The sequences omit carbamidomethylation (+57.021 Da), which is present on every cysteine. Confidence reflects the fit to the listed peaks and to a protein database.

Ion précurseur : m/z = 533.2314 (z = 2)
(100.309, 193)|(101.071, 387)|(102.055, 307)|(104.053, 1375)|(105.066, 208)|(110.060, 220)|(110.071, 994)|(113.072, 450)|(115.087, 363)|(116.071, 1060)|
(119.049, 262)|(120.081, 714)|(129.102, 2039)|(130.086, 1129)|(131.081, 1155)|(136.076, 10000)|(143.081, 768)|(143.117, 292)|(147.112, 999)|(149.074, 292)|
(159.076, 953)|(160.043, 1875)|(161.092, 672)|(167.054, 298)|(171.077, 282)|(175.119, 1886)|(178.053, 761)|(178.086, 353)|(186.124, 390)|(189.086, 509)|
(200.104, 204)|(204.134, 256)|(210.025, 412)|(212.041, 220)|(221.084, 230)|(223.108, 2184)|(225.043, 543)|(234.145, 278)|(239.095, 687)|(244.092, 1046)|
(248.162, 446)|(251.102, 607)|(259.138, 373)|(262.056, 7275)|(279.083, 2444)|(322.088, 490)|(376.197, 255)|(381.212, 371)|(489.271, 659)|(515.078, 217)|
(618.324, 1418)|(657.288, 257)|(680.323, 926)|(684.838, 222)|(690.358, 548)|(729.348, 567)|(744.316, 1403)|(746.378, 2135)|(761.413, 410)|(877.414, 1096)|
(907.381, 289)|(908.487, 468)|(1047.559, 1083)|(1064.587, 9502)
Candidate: ASYSM(ox)EFSK
Confidence in the match: near certain, 99%
Other possibilities: none in contention
PTMs: oxidation on M5 | Elemental formula: C46H68N10O17S | Precursor error: -0.2 ppm | Matched intensity: 31%
Explained peaks:
102.055 → Imm-E
104.053 → Imm-M
120.081 → Imm-F
129.102 → y1-H2O
130.086 → y1-NH3
131.081 → a2
136.076 → Imm-Y
147.112 → y1
159.076 → b2
234.145 → y2
381.212 → y3
657.288 → y5
680.323 → y6-CH4SO
744.316 → y6
907.381 → y7

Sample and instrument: Digestion was done with trypsin. Measurements were performed with Orbitrap Fusion as the instrument. Note that fragments of known charge are reported as if singly charged.